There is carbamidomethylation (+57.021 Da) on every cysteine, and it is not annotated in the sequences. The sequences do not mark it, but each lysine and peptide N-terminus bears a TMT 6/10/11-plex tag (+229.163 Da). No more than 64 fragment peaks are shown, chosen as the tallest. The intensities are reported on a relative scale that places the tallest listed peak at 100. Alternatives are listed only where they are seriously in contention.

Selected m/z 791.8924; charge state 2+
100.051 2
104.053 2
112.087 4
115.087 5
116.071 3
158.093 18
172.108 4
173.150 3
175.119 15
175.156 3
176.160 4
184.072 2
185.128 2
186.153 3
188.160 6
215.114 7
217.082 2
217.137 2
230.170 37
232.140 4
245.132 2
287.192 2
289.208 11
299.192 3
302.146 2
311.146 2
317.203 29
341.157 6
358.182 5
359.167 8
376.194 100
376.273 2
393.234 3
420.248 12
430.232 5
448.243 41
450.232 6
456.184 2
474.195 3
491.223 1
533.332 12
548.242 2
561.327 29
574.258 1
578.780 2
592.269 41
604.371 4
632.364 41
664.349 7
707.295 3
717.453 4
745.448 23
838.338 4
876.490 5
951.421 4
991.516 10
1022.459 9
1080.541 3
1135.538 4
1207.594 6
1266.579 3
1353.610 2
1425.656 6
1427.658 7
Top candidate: SMIALMDTDGSGR, 0.99
Chemical formula: C61[13C]4H112N17[15N]O23S2
Error: +0.6 ppm
Intensity explained: 85%
Backbone bonds with an ion: 11 of 12
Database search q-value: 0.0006
Source protein: Calpain-3 (Capn3, Q64691)
Location: 699-711
Observed mass: 1581.770 Da
Identified fragments:
- 175.12: y1+
- 232.14: y2+
- 376.19: y4+
- 491.22: y5+
- 592.27: y6+
- 707.30: y7+
- 838.34: y8+
- 951.42: y9+
- 1022.46: y10+
- 1135.54: y11+
- 1266.58: y12+
- 317.20: b1+
- 448.24: b2+
- 561.33: b3+
- 632.36: b4+
- 745.45: b5+
- 876.49: b6+
- 991.52: b7+
- 1207.59: b9+
- 158.09: y1-NH3+
- 215.11: y2-NH3+
- 302.15: y3-NH3+
- 358.18: y4-H2O+
- 359.17: y4-NH3+
- 474.20: y5-NH3+
- 574.26: y6-H2O+
- 430.23: b2-H2O+
- 289.21: a1+
- 420.25: a2+
- 533.33: a3+
- 604.37: a4+
- 717.45: a5+
- 185.13: internal IA
- 217.08: internal DT
- 217.14: internal MI-CO
- 245.13: internal MI
- 104.05: Imm-M
- 112.09: Imm-R-NH3
- 230.17: cleaved tag

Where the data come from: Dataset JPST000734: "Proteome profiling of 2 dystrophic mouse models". Organism of origin: Mus musculus. Muscle cryosections lysed in SDS, filter-aided digestion with trypsin, TMT10plex labelling, IPG-IEF pH 3.7-4.9 peptide fractionation; nanoLC C18 with DMSO/formic acid gradient, Q Exactive data-dependent top-5 HCD. Conditions of this sample: strain: C57BL/6 background; material: tibialis anterior muscle; health: mixed: healthy and Duchenne muscular dystrophy models; time: 16 weeks of age; multiplexed genotypes: wild type, mdx, mdx52 (3 mice each); fraction: IEF fraction 24. For digestion, trypsin was used. Fragmentation by HCD; spectra measured on Q Exactive.